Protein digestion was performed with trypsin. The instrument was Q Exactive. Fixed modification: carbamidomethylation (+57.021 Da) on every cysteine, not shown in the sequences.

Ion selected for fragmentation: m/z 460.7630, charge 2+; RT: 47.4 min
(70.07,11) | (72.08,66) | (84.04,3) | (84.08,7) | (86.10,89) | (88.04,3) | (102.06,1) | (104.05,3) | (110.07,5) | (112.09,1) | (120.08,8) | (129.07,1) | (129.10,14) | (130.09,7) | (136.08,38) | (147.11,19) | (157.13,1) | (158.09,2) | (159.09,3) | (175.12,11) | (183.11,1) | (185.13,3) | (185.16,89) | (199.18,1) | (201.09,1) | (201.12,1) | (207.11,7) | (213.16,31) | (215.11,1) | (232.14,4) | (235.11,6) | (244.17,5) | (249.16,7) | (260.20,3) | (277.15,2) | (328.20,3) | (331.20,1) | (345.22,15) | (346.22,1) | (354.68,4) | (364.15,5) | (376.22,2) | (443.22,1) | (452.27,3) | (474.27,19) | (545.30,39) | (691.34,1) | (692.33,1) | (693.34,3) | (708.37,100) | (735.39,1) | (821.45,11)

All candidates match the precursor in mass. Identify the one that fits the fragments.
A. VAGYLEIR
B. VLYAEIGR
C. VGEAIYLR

Answer: B
Matched b and y ions per candidate: 2 for A, 10 for B and 2 for C.

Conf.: almost certain, 99%
Fragment assignments: y6 at 708.37, imm. L/I at 86.10, a2 at 185.16, imm. V at 72.08, y5 at 545.30, imm. Y at 136.08, b2 at 213.16, y4 at 474.27, y3 at 345.22, y7 at 821.45, y1 at 175.12, internal LY-CO at 249.16, internal YA-CO at 207.11, internal YA at 235.11, internal YAE at 364.15, y2 at 232.14, y6^2+ at 354.68, imm. E-H2O at 84.04, y3-NH3 at 328.20, y1-NH3 at 158.09, internal LY at 277.15, b3 at 376.22, imm. E at 102.06, imm. R-NH3 at 112.09, y2-NH3 at 215.11, internal AE at 201.09, y6-NH3 at 691.34